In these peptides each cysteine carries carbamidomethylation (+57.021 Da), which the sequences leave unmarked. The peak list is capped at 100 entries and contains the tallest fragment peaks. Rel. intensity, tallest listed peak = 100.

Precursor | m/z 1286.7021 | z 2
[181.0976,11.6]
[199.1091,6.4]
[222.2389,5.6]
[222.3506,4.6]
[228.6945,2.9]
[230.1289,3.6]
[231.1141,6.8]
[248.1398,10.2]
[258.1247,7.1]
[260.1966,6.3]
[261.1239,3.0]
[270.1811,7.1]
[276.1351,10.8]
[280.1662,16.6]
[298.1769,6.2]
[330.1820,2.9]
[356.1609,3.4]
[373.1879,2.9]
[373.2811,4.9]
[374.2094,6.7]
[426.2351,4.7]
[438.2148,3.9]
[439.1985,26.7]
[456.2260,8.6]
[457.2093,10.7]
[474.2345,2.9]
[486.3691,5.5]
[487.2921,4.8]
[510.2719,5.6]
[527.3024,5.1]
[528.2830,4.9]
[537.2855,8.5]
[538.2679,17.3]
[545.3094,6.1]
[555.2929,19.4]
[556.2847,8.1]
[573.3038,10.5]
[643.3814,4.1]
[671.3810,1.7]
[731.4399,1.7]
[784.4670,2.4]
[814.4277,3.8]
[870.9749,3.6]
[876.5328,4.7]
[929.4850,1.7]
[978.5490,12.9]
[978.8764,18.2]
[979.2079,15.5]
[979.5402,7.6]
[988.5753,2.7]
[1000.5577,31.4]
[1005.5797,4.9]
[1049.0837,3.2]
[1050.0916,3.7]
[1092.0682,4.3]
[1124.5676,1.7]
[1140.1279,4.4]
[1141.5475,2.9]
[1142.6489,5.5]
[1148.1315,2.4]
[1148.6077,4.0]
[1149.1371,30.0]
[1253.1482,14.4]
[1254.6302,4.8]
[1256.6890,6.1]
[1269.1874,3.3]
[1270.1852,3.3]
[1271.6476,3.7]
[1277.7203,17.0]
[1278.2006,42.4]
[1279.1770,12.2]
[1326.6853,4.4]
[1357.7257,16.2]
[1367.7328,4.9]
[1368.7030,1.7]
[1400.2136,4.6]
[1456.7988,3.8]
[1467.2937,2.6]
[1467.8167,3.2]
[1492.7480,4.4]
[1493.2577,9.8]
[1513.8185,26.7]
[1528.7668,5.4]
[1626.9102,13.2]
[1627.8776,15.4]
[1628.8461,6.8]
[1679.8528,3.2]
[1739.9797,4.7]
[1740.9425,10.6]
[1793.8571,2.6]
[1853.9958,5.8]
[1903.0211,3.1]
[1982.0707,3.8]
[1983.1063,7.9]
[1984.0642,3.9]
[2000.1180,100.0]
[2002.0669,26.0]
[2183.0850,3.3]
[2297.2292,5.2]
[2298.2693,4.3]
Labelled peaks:
260.1966  y2 +LK
373.2811  y3 +L
486.3691  y4 +L
876.5328  y7 +FGW
1005.5797  y8 +E
1142.6489  y9 +H
1256.6890  y10 +N
1357.7257  y11 +T
1456.7988  y12 +V
1513.8185  y13 +G
1626.9102  y14 +L
1739.9797  y15 +L
1903.0211  y16 +Y
2000.1180  y17 +P
1000.5577  y17(2+)
1050.0916  y18(2+) +V
1149.1371  y20(2+) +PT
276.1351  b2 +QF
373.1879  b3 +P
474.2345  b4 +T
573.3038  b5 +V
1982.0707  y17-18
1983.1063  y17-17
1140.1279  y20-18(2+)
258.1247  b2-18
356.1609  b3-17
456.2260  b4-18
457.2093  b4-17
555.2929  b5-18
556.2847  b5-17
929.4850  b8-17
1679.8528  b15-17
2183.0850  b19-17
1092.0682  b19-17(2+)
1148.6077  b20-17(2+)
248.1398  a2
545.3094  a5
1277.7203  p-18(2+)
1278.2006  p-17(2+)
181.0976  internal PT-18
199.1091  internal PT
261.1239  internal PY
270.1811  internal LGV
280.1662  internal PTV-18
298.1769  internal PTV
374.2094  internal PYL
487.2921  internal PYLL
643.3814  internal PYLLGV
671.3810  internal PTVPYL
First choice: QFPTVPYLLGVTNHEFGWLLLK
Confidence in the match: almost certain, 99%
Runners-up: none
Chemical formula: C126H186N28O30 | Precursor error: +0.3 ppm | Explained intensity: 61% | Cleavages seen: 17 of 21 | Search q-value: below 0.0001 | Stretches of unproven order: Q1-F2, F16-W18, L21-K22

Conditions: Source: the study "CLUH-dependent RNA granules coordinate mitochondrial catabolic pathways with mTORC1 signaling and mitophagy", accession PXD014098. Taxonomy: Mus musculus. Sample details: material: primary hepatocytes; genotype: liver-specific Cluh knockout. The protein sample was treated with trypsin for digestion. Peptides were fragmented with HCD and the spectra were recorded on Q Exactive.